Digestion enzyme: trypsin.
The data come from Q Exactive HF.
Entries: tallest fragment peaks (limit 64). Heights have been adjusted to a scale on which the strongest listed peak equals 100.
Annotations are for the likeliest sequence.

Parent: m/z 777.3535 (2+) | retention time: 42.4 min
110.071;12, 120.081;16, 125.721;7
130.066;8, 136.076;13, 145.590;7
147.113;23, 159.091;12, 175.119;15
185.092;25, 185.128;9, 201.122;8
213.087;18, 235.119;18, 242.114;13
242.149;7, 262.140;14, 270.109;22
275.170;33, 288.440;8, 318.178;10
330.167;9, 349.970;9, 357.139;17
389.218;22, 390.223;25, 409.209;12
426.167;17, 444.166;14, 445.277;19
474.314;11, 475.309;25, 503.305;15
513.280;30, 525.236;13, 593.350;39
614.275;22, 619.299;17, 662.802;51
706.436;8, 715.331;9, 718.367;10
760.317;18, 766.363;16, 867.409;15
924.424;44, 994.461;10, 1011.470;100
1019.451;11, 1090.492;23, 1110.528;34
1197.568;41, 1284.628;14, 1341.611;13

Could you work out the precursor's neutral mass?
1552.692 Da, i.e. (m/z − 1.00728) × 2.

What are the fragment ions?
175.12 → y1 +R
619.30 → y6
766.36 → y7 +F
867.41 → y8 +T
924.42 → y9 +G
1011.47 → y10 +S
1110.53 → y11 +V
1197.57 → y12 +S
1341.61 → y14 +GS
213.09 → b2 +DP
270.11 → b3 +G
357.14 → b4 +S
444.17 → b5 +S
994.46 → y10-NH3
662.80 → y14-NH3++
426.17 → b5-H2O
525.24 → b6-H2O
185.09 → a2
242.11 → a3
120.08 → immonium F

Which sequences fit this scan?
DPGSSVSGTFGC(cam)LGGR
Confidence in the match: 0.99
Also possible: none found

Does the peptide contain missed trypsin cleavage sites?
No, none.